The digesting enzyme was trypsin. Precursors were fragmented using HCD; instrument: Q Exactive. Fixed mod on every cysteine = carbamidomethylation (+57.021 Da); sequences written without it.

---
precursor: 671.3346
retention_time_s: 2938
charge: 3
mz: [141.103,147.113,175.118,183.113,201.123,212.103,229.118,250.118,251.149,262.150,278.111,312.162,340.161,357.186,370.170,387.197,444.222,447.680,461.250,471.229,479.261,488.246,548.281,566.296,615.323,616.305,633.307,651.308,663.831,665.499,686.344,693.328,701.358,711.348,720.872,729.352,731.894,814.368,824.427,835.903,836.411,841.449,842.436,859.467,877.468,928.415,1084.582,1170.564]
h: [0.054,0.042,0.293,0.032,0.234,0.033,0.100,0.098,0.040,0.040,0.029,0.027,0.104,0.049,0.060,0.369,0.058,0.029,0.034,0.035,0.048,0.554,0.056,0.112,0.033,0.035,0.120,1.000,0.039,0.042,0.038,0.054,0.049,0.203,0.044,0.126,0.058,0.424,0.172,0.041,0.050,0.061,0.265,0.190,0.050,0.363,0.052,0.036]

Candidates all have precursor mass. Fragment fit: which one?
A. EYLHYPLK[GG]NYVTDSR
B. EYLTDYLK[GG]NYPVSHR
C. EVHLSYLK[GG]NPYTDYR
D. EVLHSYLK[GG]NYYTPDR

Which one? D, EVLHSYLK[GG]NYYTPDR.

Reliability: high
Annotated peaks: y5+ (651.308); y4+ (488.246); y6+ (814.368); y3+ (387.197); y7+ (928.415); y1+ (175.118); b7+ (842.436); a2+ (201.123); b6-H2O+ (711.348); b7-H2O+ (824.427); b6+ (729.352); y5-H2O+ (633.307); b5+ (566.296); b2+ (229.118); NY-CO internal (250.118); y3-NH3+ (370.170); b5-H2O+ (548.281); b8+ (1084.582); y12++ 13C (836.411); K[GG]N internal (357.186); a6+ (701.358); b4+ (479.261); y12++ (835.903); LH internal (251.149); y8+ (1170.564); y4-NH3+ (471.229); b4-H2O+ (461.250); NY internal (278.111)